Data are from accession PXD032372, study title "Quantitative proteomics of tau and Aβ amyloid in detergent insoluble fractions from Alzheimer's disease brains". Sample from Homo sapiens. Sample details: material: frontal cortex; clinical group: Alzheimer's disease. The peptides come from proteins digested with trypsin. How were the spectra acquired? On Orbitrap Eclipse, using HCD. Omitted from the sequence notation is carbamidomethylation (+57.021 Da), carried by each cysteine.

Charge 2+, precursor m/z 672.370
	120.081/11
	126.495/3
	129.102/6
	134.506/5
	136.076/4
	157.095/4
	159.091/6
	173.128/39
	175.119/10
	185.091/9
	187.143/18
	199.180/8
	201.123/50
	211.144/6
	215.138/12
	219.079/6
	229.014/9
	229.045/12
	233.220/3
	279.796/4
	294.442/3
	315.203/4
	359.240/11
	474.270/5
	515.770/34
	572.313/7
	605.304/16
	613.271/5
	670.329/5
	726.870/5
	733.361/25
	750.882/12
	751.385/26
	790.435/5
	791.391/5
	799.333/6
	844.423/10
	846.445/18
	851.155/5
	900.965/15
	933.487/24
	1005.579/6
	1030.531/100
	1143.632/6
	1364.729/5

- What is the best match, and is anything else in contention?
  SLLPSLQMDALR
Est. probability: 99%

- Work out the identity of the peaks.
  157.095,internal-PS-CO
173.128,a2
175.119,y1
185.091,internal-PS
201.123,b2
211.144,internal-LP
359.240,y3
474.270,y4
515.770,y9(2+)
572.313,y10(2+)
605.304,y5
733.361,y6
846.445,y7
933.487,y8
1030.531,y9
1143.632,y10

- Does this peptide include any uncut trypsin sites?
  No, none.

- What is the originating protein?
  Connector enhancer of kinase suppressor of ras 2 (CNKSR2, Q8WXI2), residues 510 to 521.